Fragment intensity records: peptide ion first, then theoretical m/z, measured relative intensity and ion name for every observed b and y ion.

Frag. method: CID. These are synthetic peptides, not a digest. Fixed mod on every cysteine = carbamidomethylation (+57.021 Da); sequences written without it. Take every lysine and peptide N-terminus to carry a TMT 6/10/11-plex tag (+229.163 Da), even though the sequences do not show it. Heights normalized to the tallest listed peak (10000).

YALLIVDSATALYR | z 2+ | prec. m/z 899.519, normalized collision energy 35
338.182 : 200 [y2];
393.234 : 200 [b1];
464.271 : 200 [b2];
781.420 : 10000 [y7];
803.523 : 5698 [b5];
902.591 : 1500 [b6];
995.516 : 4900 [y9];
1017.618 : 5801 [b7];
1104.650 : 400 [b8];
1108.600 : 5298 [y10];
1175.687 : 300 [b9];
1221.684 : 4199 [y11];
1276.735 : 400 [b10];
1334.768 : 2300 [y12];
1347.772 : 100 [b11];
1405.805 : 2600 [y13];
1460.856 : 400 [b12];
1623.920 : 300 [b13]

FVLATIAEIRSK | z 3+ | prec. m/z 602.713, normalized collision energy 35
310.208 : 122 [y3 2+];
366.750 : 10000 [y4 2+];
376.276 : 1342 [y1];
377.239 : 1708 [b1];
463.308 : 3049 [y2];
466.790 : 244 [y6 2+];
476.307 : 1342 [b2];
523.332 : 488 [y7 2+];
573.856 : 1219 [y8 2+];
589.391 : 1586 [b3];
609.374 : 488 [y9 2+];
619.409 : 122 [y3];
660.428 : 975 [b4];
665.916 : 3171 [y10 2+];
672.416 : 1219 [b10 2+];
715.932 : 5732 [b11 2+];
732.493 : 366 [y4];
761.476 : 1951 [b5];
861.536 : 244 [y5];
874.560 : 610 [b6];
932.573 : 488 [y6];
945.597 : 975 [b7];
1045.657 : 244 [y7];
1074.640 : 2561 [b8];
1146.704 : 244 [y8];
1217.741 : 244 [y9]

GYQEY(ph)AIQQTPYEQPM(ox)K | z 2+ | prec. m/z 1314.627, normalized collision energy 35
376.276 : 500 [y1];
450.255 : 600 [b2];
523.311 : 200 [y2];
578.314 : 700 [b3];
620.364 : 3701 [y3];
707.356 : 1300 [b4];
747.877 : 300 [y10 2+];
748.422 : 1200 [y4];
839.937 : 200 [y12 2+];
877.465 : 800 [y5];
950.386 : 1400 [b5];
961.452 : 200 [y13 2+];
1021.423 : 2200 [b6];
1025.973 : 200 [y14 2+];
1040.528 : 500 [y6];
1090.003 : 200 [y15 2+];
1134.507 : 6201 [b7];
1137.581 : 10000 [y7];
1238.629 : 4299 [y8];
1262.566 : 4099 [b8];
1366.687 : 1400 [y9];
1390.624 : 4600 [b9];
1491.672 : 1700 [b10];
1494.746 : 2100 [y10];
1588.725 : 200 [b11];
1607.830 : 700 [y11];
1678.867 : 700 [y12];
1751.788 : 900 [b12];
1880.831 : 2100 [b13];
1921.897 : 300 [y13]

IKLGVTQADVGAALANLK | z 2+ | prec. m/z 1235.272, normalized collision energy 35
376.276 : 1444 [y1];
489.360 : 889 [y2];
543.348 : 333 [y9 2+];
600.861 : 111 [y10 2+];
603.403 : 2888 [y3];
636.380 : 444 [y11 2+];
674.440 : 2111 [y4];
692.932 : 1000 [b9 2+];
700.512 : 2444 [b2];
742.466 : 667 [b10 2+];
770.977 : 889 [b11 2+];
787.524 : 1666 [y5];
800.467 : 222 [y14 2+];
806.495 : 1222 [b12 2+];
813.596 : 1555 [b3];
828.978 : 555 [y15 2+];
842.014 : 1333 [b13 2+];
858.561 : 2111 [y6];
870.618 : 1222 [b4];
885.520 : 555 [y16 2+];
898.556 : 667 [b14 2+];
929.598 : 1111 [y7];
934.074 : 778 [b15 2+];
969.686 : 3110 [b5];
986.620 : 4333 [y8];
991.096 : 1333 [b16 2+];
1047.638 : 889 [b17 2+];
1064.149 : 3445 [y17 2+];
1070.734 : 4556 [b6];
1085.688 : 9224 [y9];
1198.792 : 3333 [b7];
1200.715 : 2111 [y10];
1269.829 : 2222 [b8];
1271.752 : 1222 [y11];
1384.856 : 10000 [b9];
1399.811 : 1000 [y12];
1483.925 : 3445 [b10];
1500.858 : 3333 [y13];
1540.946 : 1111 [b11];
1599.927 : 444 [y14];
1611.983 : 2000 [b12];
1656.948 : 4111 [y15];
1683.021 : 2000 [b13];
1770.032 : 1444 [y16];
1796.105 : 3110 [b14];
1867.142 : 2222 [b15];
1981.185 : 1333 [b16]